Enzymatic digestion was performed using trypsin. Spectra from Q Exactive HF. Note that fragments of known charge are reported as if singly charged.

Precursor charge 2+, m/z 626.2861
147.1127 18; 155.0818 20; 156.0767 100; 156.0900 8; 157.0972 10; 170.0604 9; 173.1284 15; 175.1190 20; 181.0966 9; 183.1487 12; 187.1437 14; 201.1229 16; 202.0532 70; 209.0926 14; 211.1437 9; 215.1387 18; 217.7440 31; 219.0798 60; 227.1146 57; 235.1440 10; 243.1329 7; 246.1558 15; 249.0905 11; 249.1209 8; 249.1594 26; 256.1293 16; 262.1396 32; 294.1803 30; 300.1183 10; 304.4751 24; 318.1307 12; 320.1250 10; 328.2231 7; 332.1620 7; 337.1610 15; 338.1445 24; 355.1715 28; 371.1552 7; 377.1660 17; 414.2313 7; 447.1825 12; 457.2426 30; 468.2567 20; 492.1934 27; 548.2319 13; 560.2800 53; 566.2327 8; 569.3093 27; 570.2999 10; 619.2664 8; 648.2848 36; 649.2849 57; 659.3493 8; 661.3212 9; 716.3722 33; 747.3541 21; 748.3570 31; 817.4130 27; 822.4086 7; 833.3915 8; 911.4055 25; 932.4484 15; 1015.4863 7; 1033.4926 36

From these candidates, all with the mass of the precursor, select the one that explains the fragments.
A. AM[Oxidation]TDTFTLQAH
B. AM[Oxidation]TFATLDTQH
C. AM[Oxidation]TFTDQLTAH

Answer: A
Totals of matched b and y ions: 11 for A, 5 for B and 7 for C.

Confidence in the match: 99%
Annotation: b(2)-CH4SO = 155.08 | y(1) = 156.08 | b(2) = 219.08 | y(2) = 227.11 | b(3)-CH4SO = 256.13 | internal TDT-H2O = 300.12 | internal TDT = 318.13 | b(3) = 320.13 | y(3)-H2O = 337.16 | y(3)-NH3 = 338.14 | y(3) = 355.17 | b(4)-CH4SO = 371.16 | internal TLQA = 414.23 | y(4) = 468.26 | y(5) = 569.31 | y(6) = 716.37 | y(7) = 817.41 | y(8) = 932.45 | y(9)-H2O = 1015.49 | y(9) = 1033.49